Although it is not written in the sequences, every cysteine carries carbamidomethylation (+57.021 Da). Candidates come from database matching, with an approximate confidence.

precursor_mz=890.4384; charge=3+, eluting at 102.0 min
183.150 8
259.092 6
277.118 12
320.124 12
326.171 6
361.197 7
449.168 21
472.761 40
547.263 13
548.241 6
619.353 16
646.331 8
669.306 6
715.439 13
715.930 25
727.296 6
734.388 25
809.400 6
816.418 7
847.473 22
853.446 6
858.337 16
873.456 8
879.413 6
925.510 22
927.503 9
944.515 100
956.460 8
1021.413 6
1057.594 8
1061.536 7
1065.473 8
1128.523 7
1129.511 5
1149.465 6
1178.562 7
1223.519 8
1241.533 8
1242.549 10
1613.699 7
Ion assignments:
- y6, 619.35
- y7 +D, 734.39
- y8 +L, 847.47
- y9 +P, 944.52
- y9^2+, 472.76
- y10 +I, 1057.59
- y19^2+, 1061.54
- b2 +[+43.0058]-EF, 320.12
- b3 +E, 449.17
- b4 +V, 548.24
- b10, 1241.53
- b10-18, 1223.52
- b11-17^2+, 669.31
- int. EE, 259.09
- int. FE, 277.12
- int. PLD, 326.17
Possible peptides:
- [+43.0058]-EFEVGEDKYTIEEIPLDSGATRK - 40%
Precursor neutral mass: 2668.293 Da

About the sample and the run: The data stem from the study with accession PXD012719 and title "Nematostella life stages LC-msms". Species of origin: Nematostella vectensis. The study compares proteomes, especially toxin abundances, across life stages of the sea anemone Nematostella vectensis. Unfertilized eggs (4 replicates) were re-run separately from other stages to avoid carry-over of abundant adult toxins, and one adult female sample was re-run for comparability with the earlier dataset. The protease here was trypsin. Spectra were recorded on Q Exactive using HCD fragmentation.